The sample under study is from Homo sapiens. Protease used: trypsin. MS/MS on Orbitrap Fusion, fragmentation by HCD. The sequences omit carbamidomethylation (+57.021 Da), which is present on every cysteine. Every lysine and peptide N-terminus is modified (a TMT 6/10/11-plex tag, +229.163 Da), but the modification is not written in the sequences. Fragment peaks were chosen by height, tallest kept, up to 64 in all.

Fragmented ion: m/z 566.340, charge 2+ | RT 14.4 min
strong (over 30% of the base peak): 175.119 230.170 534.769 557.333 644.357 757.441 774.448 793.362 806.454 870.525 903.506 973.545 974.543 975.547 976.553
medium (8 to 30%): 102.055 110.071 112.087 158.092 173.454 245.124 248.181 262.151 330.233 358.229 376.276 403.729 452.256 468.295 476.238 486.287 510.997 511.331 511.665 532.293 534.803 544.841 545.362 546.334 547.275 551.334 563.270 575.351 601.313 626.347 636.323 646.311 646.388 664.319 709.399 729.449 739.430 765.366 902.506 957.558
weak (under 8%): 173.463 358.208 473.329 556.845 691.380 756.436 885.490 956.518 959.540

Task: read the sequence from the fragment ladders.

For precursor m/z 566.340 and charge 2+: neutral mass 1130.665 Da.

We read the y series from the C-terminus, starting from water plus a proton (19.018):
y1 175.119: +156.101 = R
y2 262.151: +87.032 = S
y? 575.351: +313.200 = an unassigned stretch
y? 646.388: +71.037 = A
y? 774.448: +128.060 = Q
Remaining mass between the last y ion and MH+: 357.22 = Q with the terminal +229.16

The b ions, taken from the N-terminus, build up from a proton (1.007):
b1 358.229: +357.222 = Q with the terminal +229.16
b2 486.287: +128.058 = Q
b4 644.357: +158.070 = a gap that could be A + S, or G + T
b5 757.441: +113.084 = L/I
b6 870.525: +113.084 = L/I
b7 957.558: +87.033 = S
Spacing between the final b ion and MH+ minus water: 156.10 = R

From b 644.357, y 575.351 and the neutral mass: 87.03 = S

Peptide: QQASIISR | calculated mass: 1130.661 Da. Caveat: nothing in these steps tells L from I.

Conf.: 99%
Ion assignments:
112.087: imm R-NH3
158.092: y_1-NH3+
175.119: y_1+
230.170: tag ion
245.124: y_2-NH3+
262.151: y_2+
330.233: a_1+
358.208: y_3-NH3+
358.229: b_1+
486.287: b_2+
575.351: y_5+
626.347: b_4-H2O+
644.357: b_4+
646.388: y_6+
729.449: a_5+
739.430: b_5-H2O+
756.436: y_7-H2O+
757.441: b_5+
774.448: y_7+
870.525: b_6+
957.558: b_7+